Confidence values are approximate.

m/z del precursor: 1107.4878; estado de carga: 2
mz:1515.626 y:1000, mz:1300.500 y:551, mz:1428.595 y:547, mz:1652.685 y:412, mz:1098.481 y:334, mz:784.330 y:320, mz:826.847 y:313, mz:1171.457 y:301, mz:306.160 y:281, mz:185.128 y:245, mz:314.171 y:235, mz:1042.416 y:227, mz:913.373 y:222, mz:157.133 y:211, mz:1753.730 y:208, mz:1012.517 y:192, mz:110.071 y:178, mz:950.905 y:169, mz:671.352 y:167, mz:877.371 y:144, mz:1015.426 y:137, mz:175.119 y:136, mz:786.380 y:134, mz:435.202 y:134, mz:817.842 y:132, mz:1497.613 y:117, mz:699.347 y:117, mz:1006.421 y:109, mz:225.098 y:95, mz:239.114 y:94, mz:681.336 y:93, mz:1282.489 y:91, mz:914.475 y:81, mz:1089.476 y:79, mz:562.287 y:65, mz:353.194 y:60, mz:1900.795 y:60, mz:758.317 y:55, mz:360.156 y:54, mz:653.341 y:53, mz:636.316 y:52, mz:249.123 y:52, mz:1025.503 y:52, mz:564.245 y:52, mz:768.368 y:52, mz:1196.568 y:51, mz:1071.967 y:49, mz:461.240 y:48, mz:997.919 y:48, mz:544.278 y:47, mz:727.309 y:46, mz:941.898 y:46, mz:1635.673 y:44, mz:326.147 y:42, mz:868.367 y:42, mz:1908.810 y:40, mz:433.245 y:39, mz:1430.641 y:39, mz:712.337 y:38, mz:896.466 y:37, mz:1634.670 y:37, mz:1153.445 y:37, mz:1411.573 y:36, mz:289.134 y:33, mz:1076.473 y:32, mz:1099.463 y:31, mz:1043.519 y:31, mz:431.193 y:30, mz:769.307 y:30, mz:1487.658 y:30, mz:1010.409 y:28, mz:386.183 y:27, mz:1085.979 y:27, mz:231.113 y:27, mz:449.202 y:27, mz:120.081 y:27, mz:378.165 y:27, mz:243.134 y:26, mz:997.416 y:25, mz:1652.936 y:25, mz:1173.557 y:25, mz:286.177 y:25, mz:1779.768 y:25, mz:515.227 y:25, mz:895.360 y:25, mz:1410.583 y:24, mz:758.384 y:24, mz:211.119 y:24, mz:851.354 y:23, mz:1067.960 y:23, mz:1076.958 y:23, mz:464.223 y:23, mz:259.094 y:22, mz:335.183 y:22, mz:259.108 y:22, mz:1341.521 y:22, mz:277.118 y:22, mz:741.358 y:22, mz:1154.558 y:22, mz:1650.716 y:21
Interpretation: AIEFTHSKEEEEGYEEMR
Conf.: secure
Other possibilities: nothing close
Modifications: none
Formula: C94H140N24O36S
Error: +1.3 ppm
Matched intensity: 91%
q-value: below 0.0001
Peak assignments: 175.119 y1 | 306.160 y2 | 435.202 y3 | 564.245 y4 | 727.309 y5 | 784.330 y6 | 913.373 y7 | 1042.416 y8 | 1171.457 y9 | 1300.500 y10 | 1428.595 y11 | 1515.626 y12 | 758.317 y12^2 | 1652.685 y13 | 826.847 y13^2 | 1753.730 y14 | 877.371 y14^2 | 1900.795 y15 | 950.905 y15^2 | 1015.426 y16^2 | 1071.967 y17^2 | 185.128 b2 | 314.171 b3 | 461.240 b4 | 562.287 b5 | 699.347 b6 | 786.380 b7 | 914.475 b8 | 1043.519 b9 | 1430.641 b12 | 1487.658 b13 | 1650.716 b14 | 1779.768 b15 | 1908.810 b16 | 289.134 y2-17 | 895.360 y7-18 | 1153.445 y9-18 | 1282.489 y10-18 | 1410.583 y11-18 | 1411.573 y11-17 | 1497.613 y12-18 | 1634.670 y13-18 | 1635.673 y13-17 | 817.842 y13-18^2 | 868.367 y14-18^2 | 941.898 y15-18^2 | 1006.421 y16-18^2 | 544.278 b5-18 | 681.336 b6-18 | 768.368 b7-18 | 896.466 b8-18 | 1025.503 b9-18 | 1154.558 b10-18 | 157.133 a2 | 286.177 a3 | 433.245 a4 | 671.352 a6 | 758.384 a7 | 1098.481 prec-18^2 | 211.119 TH-28 internal | 225.098 HS internal | 231.113 FT-18 internal | 239.114 TH internal | 243.134 IE internal | 249.123 FT internal | 259.094 EE internal | 259.108 EF-18 internal | 277.118 EF internal | 326.147 THS internal | 335.183 HSK-18 internal | 353.194 HSK internal | 360.156 EFT-18 internal | 378.165 EFT internal | 386.183 FTH internal | 515.227 EFTH internal | 110.071 imm H | 120.081 imm F

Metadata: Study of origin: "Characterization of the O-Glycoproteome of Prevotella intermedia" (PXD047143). organism=Prevotella intermedia ATCC 25611 = DSM 20706. Sample conditions: strain: ATCC 25611. The proteins were cleaved with trypsin. These spectra were measured on Orbitrap Fusion Lumos.